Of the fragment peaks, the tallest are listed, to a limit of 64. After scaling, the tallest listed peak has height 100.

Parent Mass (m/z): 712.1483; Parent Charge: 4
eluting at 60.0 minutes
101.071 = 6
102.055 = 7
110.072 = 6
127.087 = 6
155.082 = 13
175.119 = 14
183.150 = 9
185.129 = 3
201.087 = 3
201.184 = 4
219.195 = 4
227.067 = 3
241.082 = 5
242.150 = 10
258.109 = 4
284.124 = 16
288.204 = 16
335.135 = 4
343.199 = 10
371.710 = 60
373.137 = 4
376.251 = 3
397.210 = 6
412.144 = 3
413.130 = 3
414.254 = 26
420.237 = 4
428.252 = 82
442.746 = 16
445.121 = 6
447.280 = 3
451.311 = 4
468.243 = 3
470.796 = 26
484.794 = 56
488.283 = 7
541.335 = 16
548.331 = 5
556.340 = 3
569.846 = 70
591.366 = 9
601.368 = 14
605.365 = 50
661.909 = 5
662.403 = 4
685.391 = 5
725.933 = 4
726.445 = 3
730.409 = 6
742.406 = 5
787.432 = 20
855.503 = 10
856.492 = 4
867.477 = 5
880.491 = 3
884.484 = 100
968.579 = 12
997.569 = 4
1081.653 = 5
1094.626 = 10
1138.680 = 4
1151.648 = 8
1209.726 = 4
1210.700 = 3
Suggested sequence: [+304.2054]-AATHGLILGALQEDGPLPGELAELR [0.99]
Modifications: an iTRAQ 8-plex tag on the N-terminus
Formula: C119[13C]7H209N34[15N]O39
Intensity explained: 85%
Bonds covered: 22 of 24
From protein: RUS family member 1 (Rusf1, Q499P8)
Observed mass: 2844.564 Da
What each peak is: {"175.119": "y1", "288.204": "y2", "488.283": "y4", "601.368": "y5", "730.409": "y6", "787.432": "y7", "884.484": "y8", "442.746": "y8^2", "997.569": "y9", "1094.626": "y10", "1151.648": "y11", "376.251": "b1", "447.280": "b2", "548.331": "b3", "685.391": "b4", "343.199": "b4^2", "742.406": "b5", "371.710": "b5^2", "855.503": "b6", "428.252": "b6^2", "968.579": "b7", "484.794": "b7^2", "1081.653": "b8", "541.335": "b8^2", "1138.680": "b9", "569.846": "b9^2", "1209.726": "b10", "605.365": "b10^2", "661.909": "b11^2", "725.933": "b12^2", "127.087": "internal GP-28", "155.082": "internal GP", "185.129": "internal AL", "201.087": "internal AE", "242.150": "internal LQ", "258.109": "internal QE", "284.124": "internal PGE", "373.137": "internal QED", "397.210": "internal LPGE", "468.243": "internal PGELA", "101.071": "imm(Q)", "102.055": "imm(E)", "110.072": "imm(H)", "662.403": "b11^2 M+1", "726.445": "b12^2 M+1", "856.492": "b6 M+1"}

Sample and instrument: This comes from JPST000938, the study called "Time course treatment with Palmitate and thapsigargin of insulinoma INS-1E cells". The biological source of the sample is Rattus rattus. The protein sample was treated with trypsin for digestion. The instrument was LTQ Orbitrap Velos, and the fragmentation method was HCD.